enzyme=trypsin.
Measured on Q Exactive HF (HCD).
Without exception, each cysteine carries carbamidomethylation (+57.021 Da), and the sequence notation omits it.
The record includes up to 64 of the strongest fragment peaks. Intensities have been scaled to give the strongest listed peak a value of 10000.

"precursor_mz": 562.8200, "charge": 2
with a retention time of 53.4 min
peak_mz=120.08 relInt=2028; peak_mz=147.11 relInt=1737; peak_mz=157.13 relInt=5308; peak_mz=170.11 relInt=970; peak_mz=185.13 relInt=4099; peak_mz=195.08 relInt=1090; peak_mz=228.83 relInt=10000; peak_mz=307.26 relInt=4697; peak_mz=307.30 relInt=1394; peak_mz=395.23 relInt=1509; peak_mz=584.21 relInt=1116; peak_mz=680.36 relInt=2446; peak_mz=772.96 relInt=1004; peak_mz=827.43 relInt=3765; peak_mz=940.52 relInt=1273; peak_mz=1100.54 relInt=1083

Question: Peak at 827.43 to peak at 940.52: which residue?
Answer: The spacing of 113.09 matches leucine or isoleucine (L/I), whose residue mass is 113.08.

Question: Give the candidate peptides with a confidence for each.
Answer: ALLFGVEFTK
Assignment confidence: 0.99

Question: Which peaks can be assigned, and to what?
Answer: 157.13 = a(2) | 185.13 = b(2) | 827.43 = y(7) | 680.36 = y(6) | 120.08 = Imm-F | 147.11 = y(1) | 395.23 = y(3) | 940.52 = y(8)

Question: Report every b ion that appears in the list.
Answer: b2.

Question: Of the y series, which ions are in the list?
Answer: y1, y3, y6, y7 and y8.